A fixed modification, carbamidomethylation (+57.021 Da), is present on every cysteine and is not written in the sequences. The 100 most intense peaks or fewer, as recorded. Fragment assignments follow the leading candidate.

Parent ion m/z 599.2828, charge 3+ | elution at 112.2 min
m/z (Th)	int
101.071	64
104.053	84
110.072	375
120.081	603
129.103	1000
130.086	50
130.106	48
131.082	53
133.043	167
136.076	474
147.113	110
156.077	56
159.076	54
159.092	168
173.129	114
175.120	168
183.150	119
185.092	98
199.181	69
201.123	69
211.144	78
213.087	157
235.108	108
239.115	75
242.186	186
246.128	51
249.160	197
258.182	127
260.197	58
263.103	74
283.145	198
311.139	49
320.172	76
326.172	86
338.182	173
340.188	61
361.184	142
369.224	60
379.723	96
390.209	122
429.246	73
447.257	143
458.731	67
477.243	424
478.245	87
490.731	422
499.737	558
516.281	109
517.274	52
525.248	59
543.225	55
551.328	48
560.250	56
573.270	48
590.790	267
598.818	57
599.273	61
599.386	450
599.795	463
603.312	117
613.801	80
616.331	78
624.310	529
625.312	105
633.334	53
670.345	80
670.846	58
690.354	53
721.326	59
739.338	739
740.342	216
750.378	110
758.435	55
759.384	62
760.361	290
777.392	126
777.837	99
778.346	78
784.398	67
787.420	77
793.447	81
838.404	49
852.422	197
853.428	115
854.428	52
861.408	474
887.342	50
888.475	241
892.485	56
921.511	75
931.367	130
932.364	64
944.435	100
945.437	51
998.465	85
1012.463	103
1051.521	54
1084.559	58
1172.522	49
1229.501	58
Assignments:
175.120	y1 +R
390.209	y3 +TN
477.243	y4 +S
624.310	y5 +F
739.338	y6 +D
852.422	y7 +L
1012.463	y8 +C
1229.501	y10 +GC
777.837	y13 2+ +PDL
242.186	b2 +LK
784.398	b7
944.435	b8 +C
721.326	y6-H2O
326.172	int PDL
543.225	int PDLGC
120.081	imm F
133.043	imm C(cam)
478.245	y4 M+1
625.312	y5 M+1
740.342	y6 M+1
853.428	y7 M+1
854.428	y7 M+2
945.437	b8 M+1
Peptide: LKPDLGCCLDFSTNR 90%
Formula: C75H122N22O25S2
Precursor mass error: -7.1 ppm
Intensity explained: 29%
Cleavages seen: 9 of 14
Source protein: MYB binding protein 1a (MYBBP1A, A0A8V1AI99)
Taxon: Gallus gallus
Measured neutral mass: 1794.827 Da
Specificity: one end was not made by the enzyme

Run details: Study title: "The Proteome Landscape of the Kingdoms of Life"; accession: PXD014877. Experimental condition: organism: Gallus gallus; fraction: high-pH fraction 7. The proteins had been digested by trypsin. Instrument: Q Exactive; fragmentation: HCD.